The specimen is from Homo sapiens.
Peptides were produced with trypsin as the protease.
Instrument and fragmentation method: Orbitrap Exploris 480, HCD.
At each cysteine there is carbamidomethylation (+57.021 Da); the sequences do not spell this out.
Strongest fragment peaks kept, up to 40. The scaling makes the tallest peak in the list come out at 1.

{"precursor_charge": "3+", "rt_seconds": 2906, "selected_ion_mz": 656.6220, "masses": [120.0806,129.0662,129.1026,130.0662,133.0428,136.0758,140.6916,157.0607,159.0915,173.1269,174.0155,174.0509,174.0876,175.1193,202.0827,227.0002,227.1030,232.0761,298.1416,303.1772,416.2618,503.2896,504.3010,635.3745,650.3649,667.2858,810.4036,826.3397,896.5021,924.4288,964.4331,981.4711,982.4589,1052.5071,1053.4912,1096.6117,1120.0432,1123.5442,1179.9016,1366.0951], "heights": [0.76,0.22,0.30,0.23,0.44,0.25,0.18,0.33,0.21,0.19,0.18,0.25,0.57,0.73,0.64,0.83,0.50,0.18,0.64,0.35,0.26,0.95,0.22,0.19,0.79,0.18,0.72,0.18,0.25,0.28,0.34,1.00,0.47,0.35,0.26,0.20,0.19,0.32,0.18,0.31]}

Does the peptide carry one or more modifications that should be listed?
No modifications to list.

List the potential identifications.
NSPEAWCAAGNCFSLQR 99%

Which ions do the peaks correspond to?
120.08 imm. F; 129.07 internal AG; 133.04 imm. C(cam); 159.09 imm. W; 174.09 a2; 175.12 y1; 202.08 b2; 227.10 internal PE; 232.08 internal CA; 298.14 internal PEA; 303.18 y2; 416.26 y3; 503.29 y4; 650.36 y5; 667.29 b6-H2O; 810.40 y6; 924.43 y7; 964.43 y8-NH3; 981.47 y8; 1052.51 y9; 1123.54 y10

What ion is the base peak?
m/z 981.4711 corresponds to y8, i.e. the last 8 residues (GNCFSLQR), charge 1+.